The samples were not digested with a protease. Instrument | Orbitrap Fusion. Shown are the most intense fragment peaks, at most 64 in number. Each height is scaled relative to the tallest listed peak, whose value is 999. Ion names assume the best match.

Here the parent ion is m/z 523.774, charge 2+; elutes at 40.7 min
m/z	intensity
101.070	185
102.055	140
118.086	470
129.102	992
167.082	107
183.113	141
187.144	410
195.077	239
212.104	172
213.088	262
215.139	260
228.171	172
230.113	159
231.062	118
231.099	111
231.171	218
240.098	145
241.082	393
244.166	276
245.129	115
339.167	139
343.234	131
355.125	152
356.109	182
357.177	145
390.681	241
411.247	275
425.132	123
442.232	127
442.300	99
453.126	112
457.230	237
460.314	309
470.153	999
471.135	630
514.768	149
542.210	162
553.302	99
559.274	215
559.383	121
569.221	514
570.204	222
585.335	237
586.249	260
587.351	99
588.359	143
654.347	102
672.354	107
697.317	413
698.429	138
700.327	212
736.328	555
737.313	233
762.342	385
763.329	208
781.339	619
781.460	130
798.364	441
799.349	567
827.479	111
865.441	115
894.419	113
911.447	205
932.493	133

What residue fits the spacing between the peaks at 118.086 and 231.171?
The spacing of 113.085 matches leucine or isoleucine (L/I), whose residue mass is 113.084.

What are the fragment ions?
118.086: y1 +V
231.171: y2 +L
460.314: y4 +KT
559.383: y5 +V
442.300: y4-H2O
240.098: b2-H2O
241.082: b2-NH3
355.125: b3-H2O
356.109: b3-NH3
470.153: b4-H2O
471.135: b4-NH3
569.221: b5-H2O
570.204: b5-NH3
697.317: b6-H2O
798.364: b7-H2O
799.349: b7-NH3
911.447: b8-H2O
101.070: a1
230.113: a2
514.768: precursor-H2O 2+
187.144: internal TL-CO
215.139: internal TL
228.171: internal VK
231.062: internal DD
343.234: internal KTL
102.055: Imm-E

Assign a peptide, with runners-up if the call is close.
{"QEDDVKTLV": "secure"}

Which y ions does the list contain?
y1, y2, y4 and y5.

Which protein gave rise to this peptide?
L-fucose dehydrogenase (HSD17B14, Q9BPX1), residues 65 to 73.

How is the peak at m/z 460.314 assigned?
The annotation at m/z 460.314 is y4, which stands for the last 4 residues (KTLV), charge 1+.